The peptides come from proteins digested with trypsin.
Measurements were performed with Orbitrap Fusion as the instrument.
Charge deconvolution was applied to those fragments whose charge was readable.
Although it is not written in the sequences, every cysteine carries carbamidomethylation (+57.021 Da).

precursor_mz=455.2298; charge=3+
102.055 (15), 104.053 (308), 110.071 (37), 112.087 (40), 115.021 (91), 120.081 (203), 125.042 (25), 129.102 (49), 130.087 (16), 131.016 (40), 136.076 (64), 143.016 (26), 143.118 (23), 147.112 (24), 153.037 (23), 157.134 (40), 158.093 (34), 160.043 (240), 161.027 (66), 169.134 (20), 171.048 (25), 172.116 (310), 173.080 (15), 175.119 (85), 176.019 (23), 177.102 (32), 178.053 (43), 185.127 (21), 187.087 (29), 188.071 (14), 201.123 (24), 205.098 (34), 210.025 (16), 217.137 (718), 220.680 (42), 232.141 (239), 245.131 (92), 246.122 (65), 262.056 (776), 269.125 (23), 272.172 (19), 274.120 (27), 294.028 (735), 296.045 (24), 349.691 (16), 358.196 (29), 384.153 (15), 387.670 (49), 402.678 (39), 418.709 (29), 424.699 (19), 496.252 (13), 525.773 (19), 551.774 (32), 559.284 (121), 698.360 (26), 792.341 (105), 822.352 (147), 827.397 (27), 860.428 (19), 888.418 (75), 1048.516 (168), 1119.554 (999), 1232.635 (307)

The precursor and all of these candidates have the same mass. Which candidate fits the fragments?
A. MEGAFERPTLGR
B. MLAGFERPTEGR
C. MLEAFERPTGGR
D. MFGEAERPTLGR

Final answer: B, MLAGFERPTEGR.

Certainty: 99%
Explained peaks:
* 102.055 = imm E
* 104.053 = imm M
* 112.087 = imm R-NH3
* 120.081 = imm F
* 157.134 = int(LA-CO)
* 158.093 = y1-NH3+
* 175.119 = y1+
* 177.102 = int(GF-CO)
* 185.127 = int(LA)
* 205.098 = int(GF)
* 217.137 = a2+
* 232.141 = y2+
* 245.131 = b2+
* 358.196 = y6++
* 496.252 = y8++
* 559.284 = y5+
* 698.360 = y6-NH3+
* 827.397 = y7-NH3+
* 1048.516 = y9+
* 1119.554 = y10+
* 1232.635 = y11+